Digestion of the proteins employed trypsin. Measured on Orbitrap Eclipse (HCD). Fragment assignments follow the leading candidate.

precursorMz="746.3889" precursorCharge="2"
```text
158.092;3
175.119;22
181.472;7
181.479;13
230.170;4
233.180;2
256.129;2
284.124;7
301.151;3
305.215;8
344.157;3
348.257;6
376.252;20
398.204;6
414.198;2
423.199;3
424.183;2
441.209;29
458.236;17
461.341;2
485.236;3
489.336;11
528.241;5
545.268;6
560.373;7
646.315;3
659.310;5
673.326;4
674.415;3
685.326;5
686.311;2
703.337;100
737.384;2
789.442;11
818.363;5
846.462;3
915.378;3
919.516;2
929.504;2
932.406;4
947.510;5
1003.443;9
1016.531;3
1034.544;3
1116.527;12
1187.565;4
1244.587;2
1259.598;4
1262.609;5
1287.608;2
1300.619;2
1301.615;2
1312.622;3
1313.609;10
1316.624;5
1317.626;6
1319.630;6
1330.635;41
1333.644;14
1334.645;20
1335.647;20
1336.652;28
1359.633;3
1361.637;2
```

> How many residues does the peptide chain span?
Its length is 12 residues.

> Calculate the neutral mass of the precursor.
1490.763 Da = 2 × (m/z − 1.00728).

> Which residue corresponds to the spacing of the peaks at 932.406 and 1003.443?
Subtraction gives 71.037, which matches the residue mass of alanine (A) (71.037).

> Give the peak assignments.
175.119 [y_1 +R], 458.236 [y_4 +PGE], 545.268 [y_5 +S], 646.315 [y_6 +T], 703.337 [y_7 +G], 818.363 [y_8 +D], 932.406 [y_9 +N], 1003.443 [y_10 +A], 1116.527 [y_11 +L], 376.252 [b_1 +[TMTpro]-A], 489.336 [b_2 +L], 560.373 [b_3 +A], 674.415 [b_4 +N], 789.442 [b_5 +D], 846.462 [b_6 +G], 947.510 [b_7 +T], 1034.544 [b_8 +S], 158.092 [y_1-NH3], 344.157 [y_3-NH3], 441.209 [y_4-NH3], 528.241 [y_5-NH3], 685.326 [y_7-H2O], 686.311 [y_7-NH3], 915.378 [y_9-NH3], 929.504 [b_7-H2O], 1016.531 [b_8-H2O], 348.257 [a_1], 461.341 [a_2], 919.516 [a_7], 737.384 [precursor-H2O 2+], 284.124 [internal-PGE], 414.198 [internal-LAND], 305.215 [whole tag]

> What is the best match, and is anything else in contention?
[TMTpro]-ALANDGTSPGER (very strong)

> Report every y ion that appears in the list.
y1, y4, y5, y6, y7, y8, y9, y10 and y11.

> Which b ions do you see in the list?
b1, b2, b3, b4, b5, b6, b7 and b8.

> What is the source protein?
SH2B adapter protein 1 (Sh2b1, Q91ZM2, Mus musculus), residues 212 to 223.